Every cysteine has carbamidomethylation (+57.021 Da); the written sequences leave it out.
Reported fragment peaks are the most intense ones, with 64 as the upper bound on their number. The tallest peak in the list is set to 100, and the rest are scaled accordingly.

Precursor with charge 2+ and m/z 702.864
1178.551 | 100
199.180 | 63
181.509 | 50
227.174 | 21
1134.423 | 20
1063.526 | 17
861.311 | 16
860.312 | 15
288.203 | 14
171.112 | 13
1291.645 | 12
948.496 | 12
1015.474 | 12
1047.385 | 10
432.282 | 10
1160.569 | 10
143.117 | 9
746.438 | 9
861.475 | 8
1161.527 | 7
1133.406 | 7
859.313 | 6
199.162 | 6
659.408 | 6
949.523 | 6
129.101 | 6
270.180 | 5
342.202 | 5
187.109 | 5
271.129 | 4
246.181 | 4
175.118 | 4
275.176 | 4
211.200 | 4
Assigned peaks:
y2	246.181
y4	432.282
y6	659.408
y7	746.438
y8	861.475
y9	948.496
y10	1063.526
y11	1178.551
y12	1291.645
b2	227.174
b3	342.202
y1-18	129.101
y11-17	1161.527
a2	199.180
internal SV	187.109
Best hit: IIDDSDSNLSVVK (prob. 0.50) or ILDDSDSNLSVVK (prob. 0.50)
The I/L forms fit the peaks equally well.
Neutral mass: 1403.713 Da

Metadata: The material is from Homo sapiens. Sample conditions: strain: HEK293T; material: cells; genotype: overexpression of FLAG-tagged LARS; extract: anti-FLAG affinity purification, in-gel digest of LARS band. The proteins underwent trypsin digestion. For these measurements the instrument was Orbitrap Eclipse.